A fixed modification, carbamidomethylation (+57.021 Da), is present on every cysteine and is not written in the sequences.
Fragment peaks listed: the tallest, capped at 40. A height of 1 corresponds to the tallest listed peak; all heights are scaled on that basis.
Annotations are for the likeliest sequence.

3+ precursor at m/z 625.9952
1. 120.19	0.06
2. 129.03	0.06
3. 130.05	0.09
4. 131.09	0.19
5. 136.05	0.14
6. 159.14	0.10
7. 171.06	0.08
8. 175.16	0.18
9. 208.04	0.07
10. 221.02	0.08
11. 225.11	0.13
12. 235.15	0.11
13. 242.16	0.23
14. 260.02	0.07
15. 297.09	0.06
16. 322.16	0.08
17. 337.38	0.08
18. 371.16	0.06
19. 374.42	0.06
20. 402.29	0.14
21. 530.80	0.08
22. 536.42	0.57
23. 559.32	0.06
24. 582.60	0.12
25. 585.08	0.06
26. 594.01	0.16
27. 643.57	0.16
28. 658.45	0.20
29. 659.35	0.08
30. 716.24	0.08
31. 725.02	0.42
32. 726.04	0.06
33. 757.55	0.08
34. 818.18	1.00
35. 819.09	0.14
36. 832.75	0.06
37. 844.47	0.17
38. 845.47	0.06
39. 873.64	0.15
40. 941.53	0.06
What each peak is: Imm-Y at 136.05, Imm-W at 159.14, y1 at 175.16, b2-17 at 225.11, b2 at 242.16, y5^2 at 337.38, y3 at 402.29, y9^2 at 536.42, y10^2 at 594.01, y11^2 at 643.57, y12^2 at 725.02, y13^2 at 818.18, y8-17 at 941.53
Likeliest peptide: LQWYVDLGIDRDNLR (very high)
Modifications: none | Molecular formula: C84H130N24O25 | Calculated monoisotopic mass: 1874.9639 Da | Share of listed intensity explained: 58% | Cleavages seen: 8 of 14 | Precursor neutral mass: 1874.964 Da | Stretches of unproven order: L1-Q2, L7-D10, R11-D12, N13-L14

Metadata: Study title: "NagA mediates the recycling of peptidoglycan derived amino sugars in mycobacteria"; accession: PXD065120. Species of origin: Mycolicibacterium smegmatis. Sample conditions: material: whole cells; medium: Middlebrook 7H9; time: mid-exponential phase (OD600 0.8); genotype: nagA deletion mutant. Proteolysis: trypsin. Instrument = Orbitrap Fusion. Low-resolution MS/MS; allow 0.5 m/z on fragment masses.